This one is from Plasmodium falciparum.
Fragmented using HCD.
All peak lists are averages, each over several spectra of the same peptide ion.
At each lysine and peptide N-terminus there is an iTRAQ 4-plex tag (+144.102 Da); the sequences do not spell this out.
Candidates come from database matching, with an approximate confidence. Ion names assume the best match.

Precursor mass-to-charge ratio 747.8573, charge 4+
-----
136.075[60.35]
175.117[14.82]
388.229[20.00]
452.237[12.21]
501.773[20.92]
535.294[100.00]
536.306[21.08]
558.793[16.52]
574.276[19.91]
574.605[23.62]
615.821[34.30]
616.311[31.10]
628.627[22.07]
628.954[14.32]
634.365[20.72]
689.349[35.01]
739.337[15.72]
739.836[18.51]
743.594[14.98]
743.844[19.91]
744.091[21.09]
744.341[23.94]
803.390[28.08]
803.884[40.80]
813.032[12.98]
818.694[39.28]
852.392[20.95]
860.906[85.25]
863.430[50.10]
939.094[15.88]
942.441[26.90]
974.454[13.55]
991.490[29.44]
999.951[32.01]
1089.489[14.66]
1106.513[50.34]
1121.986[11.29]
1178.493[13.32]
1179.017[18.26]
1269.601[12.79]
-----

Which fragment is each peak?
175.117	y1 +R
388.229	y3 +NV
535.294	y4 +F
634.365	y5 +V
863.430	y7 +DN
991.490	y8 +Q
1106.513	y9 +D
452.237	b5++
501.773	b6++ +V
558.793	b7++ +N
615.821	b8++ +N
689.349	b9++ +F
803.390	b11++ +NN
974.454	y8-NH3
1089.489	y9-NH3
743.594	prec-NH3++++
136.075	Imm-Y
536.306	y4 isotope
743.844	prec-NH3++++ isotope
744.091	prec-NH3++++ 2nd isotope
744.341	prec-NH3++++ 3rd isotope
803.884	b11++ isotope

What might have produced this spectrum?
  NEKDQVNNFNNNYDQDNVFNVR (very high)

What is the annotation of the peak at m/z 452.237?
The peak at m/z 452.237 is the ion b5++, which here means the first 5 residues (NEKDQ), charge 2+.

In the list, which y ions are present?
y1, y3, y4, y5, y7, y8 and y9.

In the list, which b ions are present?
b5, b6, b7, b8, b9 and b11.